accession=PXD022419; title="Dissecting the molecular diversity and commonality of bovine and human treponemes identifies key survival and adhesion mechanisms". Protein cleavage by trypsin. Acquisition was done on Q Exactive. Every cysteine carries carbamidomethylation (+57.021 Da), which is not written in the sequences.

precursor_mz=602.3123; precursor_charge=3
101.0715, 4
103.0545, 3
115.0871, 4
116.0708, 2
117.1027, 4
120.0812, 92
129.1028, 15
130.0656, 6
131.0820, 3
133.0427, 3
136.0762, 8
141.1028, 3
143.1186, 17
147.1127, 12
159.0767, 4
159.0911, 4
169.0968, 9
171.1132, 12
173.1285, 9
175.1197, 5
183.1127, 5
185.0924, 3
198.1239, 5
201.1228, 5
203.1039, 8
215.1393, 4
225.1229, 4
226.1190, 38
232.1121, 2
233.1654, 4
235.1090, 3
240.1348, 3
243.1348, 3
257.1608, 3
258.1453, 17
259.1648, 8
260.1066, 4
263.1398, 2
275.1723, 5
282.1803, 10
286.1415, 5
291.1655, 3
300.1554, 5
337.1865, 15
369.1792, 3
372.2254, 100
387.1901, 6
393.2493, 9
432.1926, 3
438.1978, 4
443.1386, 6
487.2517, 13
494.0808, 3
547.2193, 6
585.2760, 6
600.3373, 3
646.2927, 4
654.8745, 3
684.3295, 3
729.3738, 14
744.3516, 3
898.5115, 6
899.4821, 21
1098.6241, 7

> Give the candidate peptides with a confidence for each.
- VCTGLDFLGLEIDPQK: high

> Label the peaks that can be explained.
immonium Q: 101.0715
immonium F: 120.0812
y1-H2O: 129.1028
internal-TG-CO: 131.0820
immonium C(cam): 133.0427
internal-GL-CO: 143.1186
y1: 147.1127
internal-TG: 159.0767
internal-GL: 171.1132
internal-PQ-CO: 198.1239
internal-LE-CO: 215.1393
internal-LE-H2O: 225.1229
internal-PQ: 226.1190
a2: 232.1121
internal-LE: 243.1348
y2-H2O: 257.1608
y2-NH3: 258.1453
b2: 260.1066
y2: 275.1723
internal-GLD: 286.1415
internal-GLE: 300.1554
y3: 372.2254
internal-TGLD: 387.1901
internal-CTGL: 432.1926
y4: 487.2517
y5: 600.3373
b6: 646.2927
y6: 729.3738
y8: 899.4821

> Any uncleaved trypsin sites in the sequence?
No.